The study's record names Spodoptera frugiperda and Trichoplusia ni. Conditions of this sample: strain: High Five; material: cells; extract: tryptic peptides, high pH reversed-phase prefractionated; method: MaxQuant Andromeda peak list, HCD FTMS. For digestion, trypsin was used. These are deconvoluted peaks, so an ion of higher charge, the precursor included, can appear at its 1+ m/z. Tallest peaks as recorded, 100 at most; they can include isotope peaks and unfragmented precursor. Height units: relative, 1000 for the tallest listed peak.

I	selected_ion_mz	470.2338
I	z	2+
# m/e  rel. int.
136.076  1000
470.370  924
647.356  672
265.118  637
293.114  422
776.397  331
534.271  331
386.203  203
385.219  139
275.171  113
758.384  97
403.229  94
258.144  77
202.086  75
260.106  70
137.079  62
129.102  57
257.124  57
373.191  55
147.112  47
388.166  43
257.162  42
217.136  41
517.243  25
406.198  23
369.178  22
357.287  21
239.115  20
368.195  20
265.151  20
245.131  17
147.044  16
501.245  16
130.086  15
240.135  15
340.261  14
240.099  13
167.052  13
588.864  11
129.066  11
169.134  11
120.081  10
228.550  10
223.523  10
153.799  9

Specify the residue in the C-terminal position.
K, lysine.

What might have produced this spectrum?
YEIMQQK, probability 99%

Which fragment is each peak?
136.076 (imm(Y)), 647.356 (y5+), 265.118 (a2+), 293.114 (b2+), 776.397 (y6+), 534.271 (y4+), 386.203 (y3-NH3+), 385.219 (y3-H2O+), 275.171 (y2+), 758.384 (y6-H2O+), 403.229 (y3+), 258.144 (y2-NH3+), 260.106 (int MQ), 137.079 (imm(Y) M+1), 129.102 (y1-H2O+), 257.124 (int QQ), 373.191 (int IMQ), 147.112 (y1+), 388.166 (int MQQ), 257.162 (y2-H2O+), 217.136 (int IM-CO), 517.243 (y4-NH3+), 406.198 (b3+), 245.131 (int IM), 501.245 (int IMQQ), 130.086 (y1-NH3+)

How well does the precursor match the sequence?
Error -0.1 ppm vs. calculated m/z 470.2339.

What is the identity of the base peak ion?
That peak, m/z 136.076, is imm(Y): the immonium ion of tyrosine.

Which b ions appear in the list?
b2 and b3.

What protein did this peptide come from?
DNA helicase (LOC118267387, A0A9R0D1R2, Spodoptera frugiperda), residues 1529 to 1535; it is shared, with other genes numbering 2.